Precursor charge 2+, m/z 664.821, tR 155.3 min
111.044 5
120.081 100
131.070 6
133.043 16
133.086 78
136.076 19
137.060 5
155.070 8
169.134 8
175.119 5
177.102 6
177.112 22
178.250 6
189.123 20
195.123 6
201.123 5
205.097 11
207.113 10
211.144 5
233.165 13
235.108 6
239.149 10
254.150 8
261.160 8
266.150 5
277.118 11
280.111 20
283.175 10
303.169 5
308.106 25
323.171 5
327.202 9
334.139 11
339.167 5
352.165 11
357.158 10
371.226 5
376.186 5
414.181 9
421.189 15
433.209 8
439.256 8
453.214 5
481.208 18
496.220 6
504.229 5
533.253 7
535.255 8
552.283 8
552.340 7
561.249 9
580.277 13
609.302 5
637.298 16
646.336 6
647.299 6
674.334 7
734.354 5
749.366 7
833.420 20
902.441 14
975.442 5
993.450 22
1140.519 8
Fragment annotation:
m/z 189.123: y2
m/z 496.220: y4
m/z 749.366: y7
m/z 205.097: b2
m/z 352.165: b3
m/z 481.208: b4
m/z 580.277: b5
m/z 637.298: b6
m/z 734.354: b7
m/z 833.420: b8
m/z 993.450: b9
m/z 1140.519: b10
m/z 975.442: b9-18
m/z 177.102: a2
m/z 453.214: a4
m/z 552.283: a5
m/z 609.302: a6
m/z 254.150: VGP internal
m/z 334.139: GFE internal
m/z 357.158: PVC[+57.0215] internal
m/z 376.186: FEV internal
m/z 414.181: GPVC[+57.0215] internal
m/z 421.189: C[+57.0215]FL internal
m/z 433.209: GFEV internal
m/z 504.229: PVC[+57.0215]F internal
m/z 120.081: Imm-F
m/z 133.043: Imm-C(cam)
Candidates, best first:
  FGFEVGPVC[+57.0215]FLG (confident)
Mods: carbamidomethylation on C9
Backbone bonds with an ion: 9 of 11
From protein: Collagen alpha-1(XI) chain (COL11A1, P12107)
Organism: Homo sapiens
Order not fixed by the main ion series: F1-G2, L11-G12

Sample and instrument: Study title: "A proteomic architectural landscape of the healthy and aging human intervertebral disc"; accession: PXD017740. Species sampled: Homo sapiens. Experimental condition: material: intervertebral disc; extract: 4M guanidine hydrochloride extract, tryptic peptides; fraction: high pH reversed-phase fraction 2. Protein digestion was performed with trypsin. MS instrument: Orbitrap Fusion Lumos | fragmentation: HCD.